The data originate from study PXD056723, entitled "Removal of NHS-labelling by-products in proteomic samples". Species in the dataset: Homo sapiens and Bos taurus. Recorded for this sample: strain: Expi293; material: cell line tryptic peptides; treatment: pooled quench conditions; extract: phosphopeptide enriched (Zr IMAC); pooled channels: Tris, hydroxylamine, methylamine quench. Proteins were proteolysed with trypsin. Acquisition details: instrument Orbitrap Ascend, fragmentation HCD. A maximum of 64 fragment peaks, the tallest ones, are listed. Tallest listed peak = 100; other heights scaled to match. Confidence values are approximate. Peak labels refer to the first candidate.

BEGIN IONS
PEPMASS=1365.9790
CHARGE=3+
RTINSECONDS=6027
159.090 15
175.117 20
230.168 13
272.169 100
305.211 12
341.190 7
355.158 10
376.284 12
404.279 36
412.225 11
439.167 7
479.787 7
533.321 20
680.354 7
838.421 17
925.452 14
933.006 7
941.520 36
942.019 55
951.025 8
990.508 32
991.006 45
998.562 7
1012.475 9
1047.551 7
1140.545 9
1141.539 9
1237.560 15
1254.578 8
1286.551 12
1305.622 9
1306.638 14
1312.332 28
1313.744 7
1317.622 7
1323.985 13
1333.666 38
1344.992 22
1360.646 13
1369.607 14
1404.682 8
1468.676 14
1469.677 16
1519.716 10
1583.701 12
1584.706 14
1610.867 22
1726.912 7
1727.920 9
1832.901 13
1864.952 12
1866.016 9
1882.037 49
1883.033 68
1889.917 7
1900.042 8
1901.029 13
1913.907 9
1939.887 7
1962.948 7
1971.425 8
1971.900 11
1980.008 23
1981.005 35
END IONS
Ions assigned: {"175.117": "y1", "272.169": "y2", "439.167": "y3", "1980.008": "y14", "990.508": "y14(2+)", "404.279": "b1", "533.321": "b2", "680.354": "b3", "838.421": "b5", "925.452": "b6", "1012.475": "b7", "1140.545": "b8", "1254.578": "b9", "1369.607": "b10", "1468.676": "b11", "1583.701": "b12", "341.190": "y3-98", "412.225": "y4-98", "479.787": "y6-98(2+)", "1313.744": "y9-98", "1864.952": "y13-18", "1882.037": "y14-98", "941.520": "y14-98(2+)", "1305.622": "y19-18(2+)", "1237.560": "b9-17", "1404.682": "b11-64", "376.284": "a1", "355.158": "int. PQE", "159.090": "immonium W", "305.211": "whole tag", "942.019": "y14-98(2+) iso1", "991.006": "y14(2+) iso1", "1141.539": "b8 iso1", "1469.677": "b11 iso1", "1584.706": "b12 iso1", "1883.033": "y14-98 iso1", "1981.005": "y14 iso1"}
Interpretation: (tmtpro)-VEM(ox)GTSSQNDVDM(ox)SWIPQETLNQINK(tmtpro)AS(ph)PR (0.98)
Chemical formula: C157[13C]14H278N43[15N]4O62PS2
Explained intensity: 71%
Backbone bonds with an ion: 15 of 29
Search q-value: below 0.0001
Order taken from the database: G4-T5, M13-I16, P17-A27